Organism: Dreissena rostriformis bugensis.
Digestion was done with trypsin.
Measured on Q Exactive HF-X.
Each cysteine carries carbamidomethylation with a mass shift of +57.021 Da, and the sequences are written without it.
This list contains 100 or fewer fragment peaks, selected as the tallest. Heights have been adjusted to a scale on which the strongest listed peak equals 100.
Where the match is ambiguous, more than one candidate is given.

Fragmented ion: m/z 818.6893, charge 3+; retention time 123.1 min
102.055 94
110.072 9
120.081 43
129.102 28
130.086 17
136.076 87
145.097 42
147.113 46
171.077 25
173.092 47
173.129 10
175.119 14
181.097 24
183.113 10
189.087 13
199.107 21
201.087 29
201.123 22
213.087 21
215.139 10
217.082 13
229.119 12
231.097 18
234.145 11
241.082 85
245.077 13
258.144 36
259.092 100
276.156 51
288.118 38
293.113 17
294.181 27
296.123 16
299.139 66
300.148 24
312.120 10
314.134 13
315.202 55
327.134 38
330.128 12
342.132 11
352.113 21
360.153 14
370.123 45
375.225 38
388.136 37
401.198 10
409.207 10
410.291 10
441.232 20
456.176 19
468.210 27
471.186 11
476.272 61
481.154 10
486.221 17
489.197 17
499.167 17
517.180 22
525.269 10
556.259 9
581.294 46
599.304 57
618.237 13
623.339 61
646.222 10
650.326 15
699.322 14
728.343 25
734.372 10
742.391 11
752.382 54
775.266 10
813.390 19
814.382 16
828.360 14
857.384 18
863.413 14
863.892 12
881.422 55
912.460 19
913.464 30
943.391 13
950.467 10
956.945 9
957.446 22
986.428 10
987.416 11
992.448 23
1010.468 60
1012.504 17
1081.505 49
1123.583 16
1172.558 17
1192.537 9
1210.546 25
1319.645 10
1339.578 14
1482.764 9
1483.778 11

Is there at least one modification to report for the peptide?
No, none.

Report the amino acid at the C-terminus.
Residue: lysine (K).

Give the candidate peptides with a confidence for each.
TADPTIEEEEEEAEEEFTVEK
Confidence: firm, 99%

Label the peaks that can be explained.
102.055 Imm-E; 120.081 Imm-F; 129.102 y1-H2O; 130.086 y1-NH3; 145.097 a2; 147.113 y1; 173.092 b2; 258.144 y2-H2O; 276.156 y2; 288.118 b3; 296.123 internal DPT-H2O; 312.120 internal EEA-H2O; 314.134 internal DPT; 330.128 internal EEA; 370.123 internal EEE-H2O; 375.225 y3; 388.136 internal EEE; 441.232 internal PTIE; 468.210 b5-H2O; 476.272 y4; 486.221 b5; 517.180 internal EEEE; 581.294 b6-H2O; 599.304 b6; 623.339 y5; 699.322 internal PTIEEE; 728.343 b7; 734.372 y6-H2O; 752.382 y6; 857.384 b8; 863.413 y7-H2O; 881.422 y7; 986.428 b9; 992.448 y8-H2O; 1010.468 y8; 1081.505 y9; 1192.537 y10-H2O; 1210.546 y10; 1339.578 y11

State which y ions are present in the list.
y1, y2, y3, y4, y5, y6, y7, y8, y9, y10 and y11.